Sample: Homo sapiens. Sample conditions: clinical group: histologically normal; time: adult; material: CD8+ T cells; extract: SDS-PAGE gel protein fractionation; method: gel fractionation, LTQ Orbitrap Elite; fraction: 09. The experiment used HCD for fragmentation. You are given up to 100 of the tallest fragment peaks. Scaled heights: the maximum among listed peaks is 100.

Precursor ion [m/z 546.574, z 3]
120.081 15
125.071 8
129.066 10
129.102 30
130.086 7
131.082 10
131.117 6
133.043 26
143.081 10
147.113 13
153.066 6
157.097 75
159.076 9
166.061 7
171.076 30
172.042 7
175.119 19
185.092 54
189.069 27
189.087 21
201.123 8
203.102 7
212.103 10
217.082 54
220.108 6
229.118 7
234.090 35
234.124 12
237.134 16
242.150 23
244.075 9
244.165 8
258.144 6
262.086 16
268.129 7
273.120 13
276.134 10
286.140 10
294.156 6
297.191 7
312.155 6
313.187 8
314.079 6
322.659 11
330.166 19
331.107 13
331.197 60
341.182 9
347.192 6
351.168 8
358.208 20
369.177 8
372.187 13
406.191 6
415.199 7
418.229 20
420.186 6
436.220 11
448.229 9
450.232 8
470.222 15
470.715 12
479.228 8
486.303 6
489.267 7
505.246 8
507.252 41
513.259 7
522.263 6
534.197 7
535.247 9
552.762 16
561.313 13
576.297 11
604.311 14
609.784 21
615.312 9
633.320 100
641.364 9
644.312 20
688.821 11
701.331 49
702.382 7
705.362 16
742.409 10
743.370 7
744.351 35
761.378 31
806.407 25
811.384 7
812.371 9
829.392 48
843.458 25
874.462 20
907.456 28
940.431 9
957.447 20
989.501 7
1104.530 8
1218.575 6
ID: C(cam)TSANFQQGHGSSTR
Match probability: 99%
Could also be: none in contention
Elemental formula: C64H100N24O25S | Monoisotopic mass: 1636.7012 Da | Share of listed intensity explained: 30% | Precursor neutral mass: 1636.700 Da | Order not shown by the fragments: C1-T2, S3-A4, S12-T14
Annotation: y1 at 175.119; y4 at 450.232; y5 at 507.252; y6 at 644.312; y6^2+ at 322.659; y7 at 701.331; y7^2+ at 351.168; y8 at 829.392; y8^2+ at 415.199; y9 at 957.447; y9^2+ at 479.228; y10^2+ at 552.762; y11^2+ at 609.784; y13^2+ at 688.821; b2 at 262.086; b5 at 534.197; y8-H2O at 811.384; y8-NH3 at 812.371; y8-H2O^2+ at 406.191; y9-NH3 at 940.431; y9-H2O^2+ at 470.222; y9-NH3^2+ at 470.715; b2-H2O at 244.075; b3-H2O at 331.107; a1 at 133.043; a2 at 234.090; internal SAN at 273.120; internal SANF at 420.186; immonium F at 120.081